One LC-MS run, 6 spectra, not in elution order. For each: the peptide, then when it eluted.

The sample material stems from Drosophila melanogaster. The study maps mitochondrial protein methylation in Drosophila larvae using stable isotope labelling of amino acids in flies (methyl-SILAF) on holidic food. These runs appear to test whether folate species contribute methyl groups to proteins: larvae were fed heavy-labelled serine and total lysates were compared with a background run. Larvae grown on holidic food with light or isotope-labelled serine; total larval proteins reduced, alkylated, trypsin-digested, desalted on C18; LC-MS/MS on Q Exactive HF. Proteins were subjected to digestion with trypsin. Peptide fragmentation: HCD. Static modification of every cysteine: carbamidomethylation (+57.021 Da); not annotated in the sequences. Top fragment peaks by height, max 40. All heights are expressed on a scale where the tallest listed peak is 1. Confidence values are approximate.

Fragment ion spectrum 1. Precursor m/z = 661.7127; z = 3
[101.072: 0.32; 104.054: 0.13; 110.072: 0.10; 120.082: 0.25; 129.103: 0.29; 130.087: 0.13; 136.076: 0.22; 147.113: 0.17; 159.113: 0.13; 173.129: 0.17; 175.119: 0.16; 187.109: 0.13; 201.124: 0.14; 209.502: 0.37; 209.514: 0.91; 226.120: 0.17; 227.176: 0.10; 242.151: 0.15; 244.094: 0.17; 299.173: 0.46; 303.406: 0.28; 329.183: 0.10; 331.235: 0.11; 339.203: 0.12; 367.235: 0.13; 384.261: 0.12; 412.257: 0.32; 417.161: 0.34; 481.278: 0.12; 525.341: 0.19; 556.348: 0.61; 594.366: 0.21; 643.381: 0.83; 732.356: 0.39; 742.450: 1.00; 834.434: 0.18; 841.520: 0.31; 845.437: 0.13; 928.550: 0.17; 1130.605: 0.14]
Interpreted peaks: 101.072: Imm-Q, 129.103: y1-18, 130.087: y1-17, 147.113: y1, 159.113: internal-SV-28, 187.109: internal-SV, 201.124: y2-17, 226.120: internal-PQ, 227.176: internal-IL, 242.151: internal-QI, 244.094: internal-QD, 299.173: b3, 329.183: internal-SIQ, 331.235: y3, 339.203: internal-PQL, 384.261: a4, 412.257: b4, 525.341: b5, 556.348: y5, 594.366: b6-18, 643.381: y6, 742.450: y7, 841.520: y8, 928.550: y9, 1130.605: y11
Potential peptides: {"IGQILSIQDSSVVSPQLAK": "99%"}
tR = 113.7 min

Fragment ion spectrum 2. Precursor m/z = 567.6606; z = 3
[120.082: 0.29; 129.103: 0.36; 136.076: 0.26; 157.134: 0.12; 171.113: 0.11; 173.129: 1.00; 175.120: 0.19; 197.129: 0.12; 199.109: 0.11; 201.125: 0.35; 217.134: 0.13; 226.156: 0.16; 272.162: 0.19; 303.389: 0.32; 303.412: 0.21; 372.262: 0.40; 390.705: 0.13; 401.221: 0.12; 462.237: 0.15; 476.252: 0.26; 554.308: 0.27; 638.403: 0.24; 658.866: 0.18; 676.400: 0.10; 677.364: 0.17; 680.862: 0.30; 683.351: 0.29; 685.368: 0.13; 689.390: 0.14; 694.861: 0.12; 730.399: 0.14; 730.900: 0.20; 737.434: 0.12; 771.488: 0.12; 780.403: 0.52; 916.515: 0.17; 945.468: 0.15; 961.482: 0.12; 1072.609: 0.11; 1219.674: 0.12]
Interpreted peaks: 120.082: Imm-F, 129.103: y1-18, 173.129: a2, 201.125: b2, 272.162: b3, 372.262: y3, 401.221: internal-PFGV, 658.866: y12^2+, 689.390: y6, 916.515: y8, 1072.609: y10, 1219.674: y11
Potential peptides: {"TVALPFGVNLTTDPKK": "99%"}
tR = 116.8 min

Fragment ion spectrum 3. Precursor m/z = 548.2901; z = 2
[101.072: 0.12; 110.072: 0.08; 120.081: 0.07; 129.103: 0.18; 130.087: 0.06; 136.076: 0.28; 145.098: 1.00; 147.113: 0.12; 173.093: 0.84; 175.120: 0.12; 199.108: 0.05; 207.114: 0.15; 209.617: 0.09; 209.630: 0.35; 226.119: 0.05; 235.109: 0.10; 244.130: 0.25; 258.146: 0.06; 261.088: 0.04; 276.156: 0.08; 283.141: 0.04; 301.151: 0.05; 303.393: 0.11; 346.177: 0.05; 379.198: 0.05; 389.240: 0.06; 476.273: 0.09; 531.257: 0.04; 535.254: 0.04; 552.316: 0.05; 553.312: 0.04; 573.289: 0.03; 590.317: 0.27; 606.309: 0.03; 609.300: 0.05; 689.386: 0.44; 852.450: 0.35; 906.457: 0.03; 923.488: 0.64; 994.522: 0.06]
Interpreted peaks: 129.103: y1-18, 130.087: y1-17, 136.076: Imm-Y, 145.098: a2, 147.113: y1, 173.093: b2, 207.114: internal-AY-28, 226.119: b3-18, 235.109: internal-AY, 244.130: b3, 258.146: y2-18, 276.156: y2, 283.141: internal-VNS-18, 301.151: internal-VNS, 389.240: y3, 476.273: y4, 573.289: y5-17, 590.317: y5, 689.386: y6, 852.450: y7, 906.457: y8-17, 923.488: y8, 994.522: y9
Potential peptides: {"TAAYVNSIEK": "99%"}
tR = 66.2 min

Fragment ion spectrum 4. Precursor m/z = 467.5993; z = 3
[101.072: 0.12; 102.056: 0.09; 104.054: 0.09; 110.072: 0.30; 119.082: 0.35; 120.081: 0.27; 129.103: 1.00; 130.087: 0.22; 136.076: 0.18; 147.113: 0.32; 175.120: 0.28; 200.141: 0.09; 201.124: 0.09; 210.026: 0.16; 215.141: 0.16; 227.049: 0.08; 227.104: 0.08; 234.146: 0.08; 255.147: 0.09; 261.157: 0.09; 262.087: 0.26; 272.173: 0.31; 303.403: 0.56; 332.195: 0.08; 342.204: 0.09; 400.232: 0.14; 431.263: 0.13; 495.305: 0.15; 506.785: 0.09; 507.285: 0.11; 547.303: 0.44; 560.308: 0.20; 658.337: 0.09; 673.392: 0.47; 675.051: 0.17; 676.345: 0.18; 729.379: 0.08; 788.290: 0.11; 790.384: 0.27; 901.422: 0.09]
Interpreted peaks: 101.072: Imm-Q, 102.056: Imm-E, 120.081: Imm-F, 175.120: y1, 255.147: y2-17, 272.173: y2, 400.232: y3, 547.303: y4, 658.337: y5-18, 676.345: y5, 790.384: y6, 901.422: y7-17
Potential peptides: {"RKVVQNEFQPR": "99%"}
Likely interfering peptide: TCLEVANK/2 at m/z 467.74, with 147.113: y1, 261.157: y2, 262.087: b2, 332.195: y3, 431.263: y4, 560.308: y5, 673.392: y6
tR = 52.8 min

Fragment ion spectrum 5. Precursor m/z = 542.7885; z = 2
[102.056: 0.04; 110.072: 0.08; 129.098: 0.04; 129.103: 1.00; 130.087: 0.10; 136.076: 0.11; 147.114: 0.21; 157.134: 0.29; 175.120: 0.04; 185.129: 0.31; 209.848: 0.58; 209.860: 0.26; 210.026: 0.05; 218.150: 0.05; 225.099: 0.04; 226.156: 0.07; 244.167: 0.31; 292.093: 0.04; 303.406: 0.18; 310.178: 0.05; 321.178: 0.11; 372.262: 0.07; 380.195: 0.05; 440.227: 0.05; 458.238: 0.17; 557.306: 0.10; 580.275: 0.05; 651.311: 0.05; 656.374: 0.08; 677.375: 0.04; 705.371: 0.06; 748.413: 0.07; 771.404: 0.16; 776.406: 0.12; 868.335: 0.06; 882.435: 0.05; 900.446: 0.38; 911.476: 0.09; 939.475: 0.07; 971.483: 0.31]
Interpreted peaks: 102.056: Imm-E, 110.072: Imm-H, 129.103: y1-18, 130.087: y1-17, 147.114: y1, 157.134: a2, 185.129: b2, 225.099: internal-HS, 321.178: y3, 440.227: y4-18, 458.238: y4, 557.306: y5, 656.374: y6, 771.404: y7, 882.435: y8-18, 900.446: y8, 971.483: y9
Potential peptides: {"IAEDVVHSSK": "99%"}
tR = 48.5 min

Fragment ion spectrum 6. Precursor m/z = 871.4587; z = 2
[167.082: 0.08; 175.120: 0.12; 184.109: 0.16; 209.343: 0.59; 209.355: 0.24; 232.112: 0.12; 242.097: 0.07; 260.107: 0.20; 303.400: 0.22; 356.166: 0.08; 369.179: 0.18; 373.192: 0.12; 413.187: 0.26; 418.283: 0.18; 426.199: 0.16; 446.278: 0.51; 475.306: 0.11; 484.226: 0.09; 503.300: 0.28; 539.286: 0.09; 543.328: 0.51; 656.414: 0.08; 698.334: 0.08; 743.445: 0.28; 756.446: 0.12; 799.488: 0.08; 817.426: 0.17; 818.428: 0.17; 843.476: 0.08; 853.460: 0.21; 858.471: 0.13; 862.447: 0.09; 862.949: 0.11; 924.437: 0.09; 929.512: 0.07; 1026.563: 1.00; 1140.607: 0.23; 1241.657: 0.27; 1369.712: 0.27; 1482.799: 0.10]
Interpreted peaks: 175.120: y1, 232.112: a2, 242.097: b2-18, 260.107: b2, 356.166: b3-17, 373.192: b3, 413.187: b4-17, 446.278: y4, 484.226: b5-17, 543.328: y5, 656.414: y6, 698.334: b7-18, 743.445: y7, 858.471: y8, 862.447: prec-18^2+, 862.949: prec-18^2+ iso1, 929.512: y9, 1026.563: y10, 1140.607: y11, 1241.657: y12, 1369.712: y14, 1482.799: y15
Potential peptides: {"QMLGATNPADSLPGTIR": "90%"}
tR = 100.9 min